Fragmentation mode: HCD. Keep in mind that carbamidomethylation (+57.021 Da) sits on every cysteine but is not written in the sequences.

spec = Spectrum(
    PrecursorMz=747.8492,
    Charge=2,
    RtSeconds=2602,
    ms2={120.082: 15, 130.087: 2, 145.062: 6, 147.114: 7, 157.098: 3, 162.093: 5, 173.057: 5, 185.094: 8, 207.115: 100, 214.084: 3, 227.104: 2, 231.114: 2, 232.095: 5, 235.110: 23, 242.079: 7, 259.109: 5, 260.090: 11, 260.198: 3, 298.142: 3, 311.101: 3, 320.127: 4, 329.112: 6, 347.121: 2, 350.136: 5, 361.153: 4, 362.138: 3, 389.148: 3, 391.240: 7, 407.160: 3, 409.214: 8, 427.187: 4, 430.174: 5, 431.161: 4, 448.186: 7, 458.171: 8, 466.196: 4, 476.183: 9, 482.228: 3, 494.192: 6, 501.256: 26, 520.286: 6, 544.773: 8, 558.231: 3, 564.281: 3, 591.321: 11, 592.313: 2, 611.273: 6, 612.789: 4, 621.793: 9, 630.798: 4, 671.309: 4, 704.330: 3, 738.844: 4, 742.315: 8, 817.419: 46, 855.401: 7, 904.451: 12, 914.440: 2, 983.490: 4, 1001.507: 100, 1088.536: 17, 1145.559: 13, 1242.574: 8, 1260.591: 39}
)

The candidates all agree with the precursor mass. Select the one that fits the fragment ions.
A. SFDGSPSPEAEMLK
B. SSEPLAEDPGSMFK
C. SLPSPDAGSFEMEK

Which one? A, SFDGSPSPEAEMLK.

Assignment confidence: secure
Annotation: 120.082 = immonium F; 130.087 = y1-NH3; 145.062 = internal GS; 147.114 = y1; 157.098 = internal SP-CO; 173.057 = internal DG; 185.094 = internal SP; 207.115 = a2; 227.104 = internal PE; 235.110 = b2; 242.079 = internal DGS-H2O; 260.090 = internal DGS; 260.198 = y2; 298.142 = internal PEA; 320.127 = internal FDG; 350.136 = b3; 389.148 = b4-H2O; 391.240 = y3; 407.160 = b4; 409.214 = y7²⁺; 427.187 = internal PEAE; 466.196 = a5; 476.183 = b5-H2O; 482.228 = internal PSPEA; 494.192 = b5; 501.256 = y9²⁺; 520.286 = y4; 544.773 = y10²⁺; 558.231 = internal PEAEM; 564.281 = y11-H2O²⁺; 591.321 = y5; 611.273 = internal PSPEAE; 621.793 = y12-H2O²⁺; 630.798 = y12²⁺; 671.309 = internal PEAEML; 704.330 = y13²⁺; 738.844 = parent-H2O²⁺; 817.419 = y7; 904.451 = y8; 983.490 = y9-H2O; 1001.507 = y9; 1088.536 = y10; 1145.559 = y11; 1242.574 = y12-H2O; 1260.591 = y12